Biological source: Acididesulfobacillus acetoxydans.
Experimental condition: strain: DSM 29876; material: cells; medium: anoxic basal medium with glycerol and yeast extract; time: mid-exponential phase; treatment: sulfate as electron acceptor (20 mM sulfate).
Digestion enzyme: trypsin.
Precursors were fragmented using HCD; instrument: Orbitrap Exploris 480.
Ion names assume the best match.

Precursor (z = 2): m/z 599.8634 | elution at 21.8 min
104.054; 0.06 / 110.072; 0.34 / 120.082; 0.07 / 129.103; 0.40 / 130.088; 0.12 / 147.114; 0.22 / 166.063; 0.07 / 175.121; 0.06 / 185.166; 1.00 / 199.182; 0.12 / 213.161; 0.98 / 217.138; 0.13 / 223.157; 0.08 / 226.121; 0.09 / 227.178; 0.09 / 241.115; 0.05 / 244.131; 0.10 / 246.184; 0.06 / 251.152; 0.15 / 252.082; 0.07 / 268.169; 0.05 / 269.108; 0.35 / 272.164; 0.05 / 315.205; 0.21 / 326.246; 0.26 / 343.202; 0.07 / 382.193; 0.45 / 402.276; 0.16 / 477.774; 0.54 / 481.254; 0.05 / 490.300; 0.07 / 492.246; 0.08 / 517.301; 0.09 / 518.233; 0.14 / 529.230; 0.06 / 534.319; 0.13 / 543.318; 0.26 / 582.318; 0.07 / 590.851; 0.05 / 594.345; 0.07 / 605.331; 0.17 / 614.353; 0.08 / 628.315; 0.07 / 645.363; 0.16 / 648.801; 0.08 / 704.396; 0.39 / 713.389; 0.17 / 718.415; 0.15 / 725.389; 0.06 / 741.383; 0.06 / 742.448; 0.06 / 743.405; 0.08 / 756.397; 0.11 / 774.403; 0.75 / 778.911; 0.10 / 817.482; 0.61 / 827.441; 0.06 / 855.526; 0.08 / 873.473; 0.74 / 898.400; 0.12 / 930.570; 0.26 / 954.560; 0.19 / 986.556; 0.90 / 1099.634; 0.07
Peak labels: 147.114 = y1; 246.184 = y2; 402.276 = y4; 517.301 = y5; 645.363 = y6; 774.403 = y7; 873.473 = y8; 986.556 = y9; 1099.634 = y10; 213.161 = b2; 326.246 = b3; 129.103 = y1-H2O; 130.088 = y1-NH3; 756.397 = y7-H2O; 185.166 = a2; 590.851 = prec-H2O++; 199.182 = internal LL-CO; 227.178 = internal LL
Sequence: VLLVEQDGVVK, 99%
Elemental formula: C54H95N13O17; Monoisotopic mass: 1197.6969 Da; Precursor error: +12.8 ppm; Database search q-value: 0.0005; Protein's organism: Acididesulfobacillus acetoxydans; Order not fixed by the main ion series: G8-V9
Probable co-eluting peptide: MIHLVDTTLR (2+, m/z 599.84): 175.121 = y1; 382.193 = b3; 490.300 = y4; 594.345 = b5; 605.331 = y5; 704.396 = y6; 817.482 = y7